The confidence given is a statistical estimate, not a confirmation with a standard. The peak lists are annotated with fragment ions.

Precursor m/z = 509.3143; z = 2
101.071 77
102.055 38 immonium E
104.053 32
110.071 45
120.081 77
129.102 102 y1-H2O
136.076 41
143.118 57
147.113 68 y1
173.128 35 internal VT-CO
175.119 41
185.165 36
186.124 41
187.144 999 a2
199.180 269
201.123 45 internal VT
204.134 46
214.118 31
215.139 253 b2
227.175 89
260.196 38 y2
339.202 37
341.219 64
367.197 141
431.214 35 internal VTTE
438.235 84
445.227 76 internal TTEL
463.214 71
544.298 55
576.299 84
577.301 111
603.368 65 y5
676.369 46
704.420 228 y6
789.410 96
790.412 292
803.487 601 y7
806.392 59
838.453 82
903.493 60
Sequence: TIVTTELIK (secure, 99%)
Formula: C46H84N10O15 | Monoisotopic mass: 1016.6118 Da | Observed mass: 1016.614 Da
Probably co-isolated: IINVLGSDGK, 2+, precursor 508.29. Ions: y2 204.134, b2 227.175, b3 341.219, y5 463.214, y6 576.299, y8 789.410

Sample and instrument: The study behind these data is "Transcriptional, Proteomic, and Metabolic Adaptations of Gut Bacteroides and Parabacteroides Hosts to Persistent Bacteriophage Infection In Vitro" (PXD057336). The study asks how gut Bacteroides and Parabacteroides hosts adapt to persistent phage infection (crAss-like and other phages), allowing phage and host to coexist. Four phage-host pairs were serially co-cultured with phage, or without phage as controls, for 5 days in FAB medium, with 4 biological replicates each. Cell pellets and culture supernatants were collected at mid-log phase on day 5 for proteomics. Digestion: trypsin. Measured on Orbitrap Exploris 480 (HCD).